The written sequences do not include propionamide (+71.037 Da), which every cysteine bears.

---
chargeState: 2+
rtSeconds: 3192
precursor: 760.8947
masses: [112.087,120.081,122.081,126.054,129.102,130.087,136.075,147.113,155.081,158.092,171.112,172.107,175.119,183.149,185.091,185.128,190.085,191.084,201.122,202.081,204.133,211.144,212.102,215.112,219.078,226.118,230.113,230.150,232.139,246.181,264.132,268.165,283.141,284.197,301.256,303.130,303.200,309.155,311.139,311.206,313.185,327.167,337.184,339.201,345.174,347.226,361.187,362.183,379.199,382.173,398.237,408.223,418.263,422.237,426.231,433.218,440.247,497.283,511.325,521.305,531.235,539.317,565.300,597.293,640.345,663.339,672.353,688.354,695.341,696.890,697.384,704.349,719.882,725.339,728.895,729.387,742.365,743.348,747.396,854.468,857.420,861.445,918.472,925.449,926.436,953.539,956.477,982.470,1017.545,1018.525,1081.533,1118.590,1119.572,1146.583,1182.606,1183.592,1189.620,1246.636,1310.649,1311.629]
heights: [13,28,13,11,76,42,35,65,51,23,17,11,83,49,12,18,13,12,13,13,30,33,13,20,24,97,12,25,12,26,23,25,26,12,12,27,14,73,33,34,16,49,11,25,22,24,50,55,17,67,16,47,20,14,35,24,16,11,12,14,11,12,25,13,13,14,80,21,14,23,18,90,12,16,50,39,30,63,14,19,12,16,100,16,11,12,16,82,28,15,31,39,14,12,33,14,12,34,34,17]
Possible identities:
1. IPGATVGNM[Oxidation]VM[Oxidation]ATVK (99%)
Mods: oxidation on M9 and oxidation on M11
Molecular formula: C64H113N17O21S2
Bonds covered: 13 of 14
Neutral mass: 1519.775 Da
Residues whose order the peaks leave open: N8-M9
Annotated peaks:
m/z 918.47: y9-CH4SO
m/z 226.12: internal PGA
m/z 704.35: y14^2
m/z 982.47: y9
m/z 672.35: y14-CH4SO^2
m/z 129.10: y1-H2O
m/z 147.11: y1
m/z 728.90: parent-CH4SO^2
m/z 183.15: a2
m/z 327.17: internal PGAT
m/z 130.09: y1-NH3
m/z 1118.59: y11-CH4SO
m/z 426.23: internal PGATV
m/z 1246.64: y13-CH4SO
m/z 1310.65: y13
m/z 311.21: a4
m/z 211.14: b2
m/z 1081.53: y10
m/z 246.18: y2
m/z 339.20: b4
m/z 565.30: y5
m/z 268.17: b3
m/z 347.23: y3
m/z 418.26: y4
m/z 440.25: b5
m/z 925.45: y8
m/z 861.45: y8-CH4SO
m/z 956.48: b10
m/z 422.24: b5-H2O
m/z 521.31: b6-H2O
m/z 695.34: y14-H2O^2
m/z 212.10: internal GAT-H2O
m/z 230.11: internal GAT
m/z 539.32: b6
m/z 857.42: b9
m/z 1189.62: y12-CH4SO
m/z 511.33: a6

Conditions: The study isolates and characterises a virophage (PgVV-14T) that co-infects the alga Phaeocystis globosa together with the giant virus PgV-14T. Proteomics was done on purified viral particles, a virophage-only lysate, and infected versus control cells at early, middle and late infection (4, 6 and 8 h). Recorded for this sample: method: Q Exactive HF. The enzyme used for digestion was trypsin. The experiment used HCD for fragmentation.